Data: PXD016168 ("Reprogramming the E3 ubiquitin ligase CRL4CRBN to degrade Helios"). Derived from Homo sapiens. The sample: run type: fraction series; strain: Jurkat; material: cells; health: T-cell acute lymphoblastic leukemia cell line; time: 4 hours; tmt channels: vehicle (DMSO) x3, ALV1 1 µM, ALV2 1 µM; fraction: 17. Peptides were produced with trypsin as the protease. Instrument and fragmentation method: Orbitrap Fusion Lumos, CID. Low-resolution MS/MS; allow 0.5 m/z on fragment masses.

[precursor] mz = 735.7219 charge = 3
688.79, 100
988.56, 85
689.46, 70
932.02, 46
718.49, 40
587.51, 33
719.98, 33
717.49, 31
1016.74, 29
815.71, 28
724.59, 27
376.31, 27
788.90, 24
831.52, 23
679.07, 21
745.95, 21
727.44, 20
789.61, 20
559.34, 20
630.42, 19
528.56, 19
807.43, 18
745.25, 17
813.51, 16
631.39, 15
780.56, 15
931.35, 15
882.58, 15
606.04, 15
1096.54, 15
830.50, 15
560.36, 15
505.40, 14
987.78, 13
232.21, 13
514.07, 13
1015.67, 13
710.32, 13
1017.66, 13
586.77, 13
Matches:
- (+229.16)-AC(+57.02)GGSIQTSVNALSADVLGR, strong
Molecular formula: C88[13C]4H158N27[15N]O32S
Calculated mass: 2204.1422 Da
Precursor error: +0.7 ppm
Matched intensity: 29%
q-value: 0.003
Species: Homo sapiens
Measured neutral mass: 2204.144 Da
Residues whose order the peaks leave open: A1-V10, N11-A12, D16-V17, G19-R20
Peaks accounted for: {"y_2": 232.21, "y_5": 559.34, "y_6": 630.42, "y_7": 717.49, "y_8": 830.50, "y_10": 1015.67, "b_12^2": 688.79, "b_13^2": 745.25, "b_14^2": 788.90, "b_17^2": 931.35, "b_18^2": 987.78, "y_8-17": 813.51}